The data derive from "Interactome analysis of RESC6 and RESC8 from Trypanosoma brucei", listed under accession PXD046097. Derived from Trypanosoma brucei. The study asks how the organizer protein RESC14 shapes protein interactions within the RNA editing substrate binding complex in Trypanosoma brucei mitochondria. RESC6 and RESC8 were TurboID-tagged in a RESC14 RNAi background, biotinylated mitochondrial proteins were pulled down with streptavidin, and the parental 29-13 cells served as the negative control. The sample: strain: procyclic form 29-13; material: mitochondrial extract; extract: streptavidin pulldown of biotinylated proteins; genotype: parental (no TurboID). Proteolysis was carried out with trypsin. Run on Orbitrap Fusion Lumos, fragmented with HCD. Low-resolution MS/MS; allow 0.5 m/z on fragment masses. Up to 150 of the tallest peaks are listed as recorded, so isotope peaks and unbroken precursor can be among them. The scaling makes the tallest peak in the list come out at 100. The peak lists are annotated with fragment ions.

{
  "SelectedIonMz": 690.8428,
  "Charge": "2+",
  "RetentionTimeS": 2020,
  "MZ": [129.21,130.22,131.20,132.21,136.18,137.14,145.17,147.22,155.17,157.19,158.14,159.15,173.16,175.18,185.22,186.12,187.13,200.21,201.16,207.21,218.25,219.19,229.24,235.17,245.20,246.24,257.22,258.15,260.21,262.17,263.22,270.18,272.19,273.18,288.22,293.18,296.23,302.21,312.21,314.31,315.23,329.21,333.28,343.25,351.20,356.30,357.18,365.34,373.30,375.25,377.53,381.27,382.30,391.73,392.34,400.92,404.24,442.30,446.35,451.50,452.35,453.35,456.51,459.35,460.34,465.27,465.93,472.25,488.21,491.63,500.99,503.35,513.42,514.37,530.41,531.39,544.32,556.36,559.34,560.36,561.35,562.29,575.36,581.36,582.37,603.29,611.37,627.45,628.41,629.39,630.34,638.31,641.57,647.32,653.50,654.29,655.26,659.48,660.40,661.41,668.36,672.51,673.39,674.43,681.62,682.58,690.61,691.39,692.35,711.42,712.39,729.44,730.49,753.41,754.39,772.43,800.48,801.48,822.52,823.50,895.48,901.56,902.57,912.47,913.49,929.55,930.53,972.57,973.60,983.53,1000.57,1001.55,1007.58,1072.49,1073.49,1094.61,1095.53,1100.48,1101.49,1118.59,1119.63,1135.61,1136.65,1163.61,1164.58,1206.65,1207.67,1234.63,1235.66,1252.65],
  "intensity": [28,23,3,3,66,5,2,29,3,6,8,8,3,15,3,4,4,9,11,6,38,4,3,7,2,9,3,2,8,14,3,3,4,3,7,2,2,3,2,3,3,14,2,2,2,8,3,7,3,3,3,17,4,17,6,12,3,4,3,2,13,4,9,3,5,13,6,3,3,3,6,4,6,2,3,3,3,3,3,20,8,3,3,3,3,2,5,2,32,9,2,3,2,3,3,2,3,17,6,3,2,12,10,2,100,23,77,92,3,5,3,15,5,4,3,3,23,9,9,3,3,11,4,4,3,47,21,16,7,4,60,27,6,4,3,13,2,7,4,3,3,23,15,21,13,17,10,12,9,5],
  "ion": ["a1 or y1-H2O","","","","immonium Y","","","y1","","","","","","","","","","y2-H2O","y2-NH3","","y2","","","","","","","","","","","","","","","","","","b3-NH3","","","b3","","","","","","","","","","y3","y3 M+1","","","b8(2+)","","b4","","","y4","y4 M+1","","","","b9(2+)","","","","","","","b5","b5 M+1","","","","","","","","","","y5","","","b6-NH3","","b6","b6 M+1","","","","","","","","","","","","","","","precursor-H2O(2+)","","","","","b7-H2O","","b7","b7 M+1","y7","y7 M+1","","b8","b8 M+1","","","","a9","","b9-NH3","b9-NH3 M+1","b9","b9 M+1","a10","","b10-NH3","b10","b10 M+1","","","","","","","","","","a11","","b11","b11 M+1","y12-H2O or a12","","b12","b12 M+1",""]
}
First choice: RGDIADTAEAYAK
Confidence: very strong
Could also be: nothing close
Modifications: none | Chemical formula: C58H93N17O22 | Calculated monoisotopic mass: 1379.6681 Da | Precursor error: +2.1 ppm | Backbone bonds with an ion: 10 of 12 | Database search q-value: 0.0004 | From protein: Orotidine 5'-phosphate decarboxylase (Tb05.6E7.750, Q57U85) | Location: 87-99 | Observed mass: 1379.671 Da